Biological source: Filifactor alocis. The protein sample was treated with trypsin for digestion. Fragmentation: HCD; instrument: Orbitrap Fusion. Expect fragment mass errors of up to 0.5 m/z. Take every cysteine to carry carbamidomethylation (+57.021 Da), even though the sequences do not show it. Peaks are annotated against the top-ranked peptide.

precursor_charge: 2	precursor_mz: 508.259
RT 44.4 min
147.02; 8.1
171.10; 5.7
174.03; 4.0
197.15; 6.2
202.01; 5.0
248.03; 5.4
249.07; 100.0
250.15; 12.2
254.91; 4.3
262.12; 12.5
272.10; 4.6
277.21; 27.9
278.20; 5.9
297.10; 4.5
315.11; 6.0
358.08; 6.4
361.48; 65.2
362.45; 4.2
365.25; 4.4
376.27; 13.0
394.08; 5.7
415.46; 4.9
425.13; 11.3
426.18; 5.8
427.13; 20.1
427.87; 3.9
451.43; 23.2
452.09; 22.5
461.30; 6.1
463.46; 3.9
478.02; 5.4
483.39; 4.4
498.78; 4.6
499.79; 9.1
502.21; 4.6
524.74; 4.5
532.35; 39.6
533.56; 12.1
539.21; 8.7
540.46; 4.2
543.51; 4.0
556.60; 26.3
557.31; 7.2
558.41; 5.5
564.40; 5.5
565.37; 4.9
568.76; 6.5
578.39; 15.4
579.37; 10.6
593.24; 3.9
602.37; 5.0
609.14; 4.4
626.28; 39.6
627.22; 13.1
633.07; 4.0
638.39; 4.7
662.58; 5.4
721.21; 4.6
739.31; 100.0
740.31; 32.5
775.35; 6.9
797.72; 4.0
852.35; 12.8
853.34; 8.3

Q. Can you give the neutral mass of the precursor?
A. 1014.503 Da, calculated as (m/z − 1.00728) × 2.

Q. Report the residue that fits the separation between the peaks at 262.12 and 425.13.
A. The match is tyrosine (Y): gap 163.01, residue mass 163.06.

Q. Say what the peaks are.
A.
739.31  y6+
249.07  a2+
626.28  y5+
740.31  y6+ isotope
277.21  b2+
627.22  y5+ isotope
852.35  y7+ or b7-NH3+
262.12  y2+
425.13  y3+
539.21  y4+
147.02  y1+

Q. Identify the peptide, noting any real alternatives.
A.
- YIISNYDK: almost certain, 99%

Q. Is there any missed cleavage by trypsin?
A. Count: 0.

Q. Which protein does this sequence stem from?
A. SIS domain protein (HMPREF0389_00757, D6GPY3), residues 34 to 41.

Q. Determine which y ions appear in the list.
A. y1, y2, y3, y4, y5 and y6.